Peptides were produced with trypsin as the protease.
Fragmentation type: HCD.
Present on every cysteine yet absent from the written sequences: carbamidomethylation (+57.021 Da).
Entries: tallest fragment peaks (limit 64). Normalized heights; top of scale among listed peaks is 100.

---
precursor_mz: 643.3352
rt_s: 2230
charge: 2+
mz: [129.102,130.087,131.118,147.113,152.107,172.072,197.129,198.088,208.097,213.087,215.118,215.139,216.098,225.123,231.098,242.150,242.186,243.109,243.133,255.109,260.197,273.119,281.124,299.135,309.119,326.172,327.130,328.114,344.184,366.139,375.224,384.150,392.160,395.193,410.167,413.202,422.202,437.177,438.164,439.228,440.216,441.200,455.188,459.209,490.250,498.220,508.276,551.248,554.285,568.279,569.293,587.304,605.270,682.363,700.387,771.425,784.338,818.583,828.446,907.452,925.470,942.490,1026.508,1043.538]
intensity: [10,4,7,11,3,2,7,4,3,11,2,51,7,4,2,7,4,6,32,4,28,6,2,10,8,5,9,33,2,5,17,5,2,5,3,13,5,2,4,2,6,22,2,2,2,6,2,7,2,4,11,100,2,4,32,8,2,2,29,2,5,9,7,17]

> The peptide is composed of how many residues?
Peptide length = 12 residues.

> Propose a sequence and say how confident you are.
LQ(+0.98)TNGALPDDLK
Estimated confidence: 0.99

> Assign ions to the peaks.
  587.304 y5
  215.139 a2
  328.114 int. PDD
  243.133 b2
  700.387 y6
  828.446 y8
  260.197 y2
  441.200 b4-NH3
  375.224 y3
  1043.538 y10
  147.113 y1
  569.293 y5-H2O
  213.087 int. PD
  129.102 y1-H2O
  942.490 y9
  771.425 y7
  242.150 int. GAL
  216.098 int. TN
  1026.508 y10-NH3
  243.109 int. NGA
  273.119 int. TNG
  498.220 b5-NH3
  440.216 b4-H2O
  925.470 y9-NH3
  326.172 b3-H2O
  225.123 b2-H2O
  130.087 y1-NH3
  198.088 int. TN-H2O
  242.186 y2-H2O
  255.109 int. TNG-H2O
  568.279 b6-H2O
  344.184 b3
  490.250 y4
  172.072 int. NG
  231.098 int. Q(+0.98)T

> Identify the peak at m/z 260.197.
m/z 260.197, ion y2, the last 2 residues (LK), charge 1+.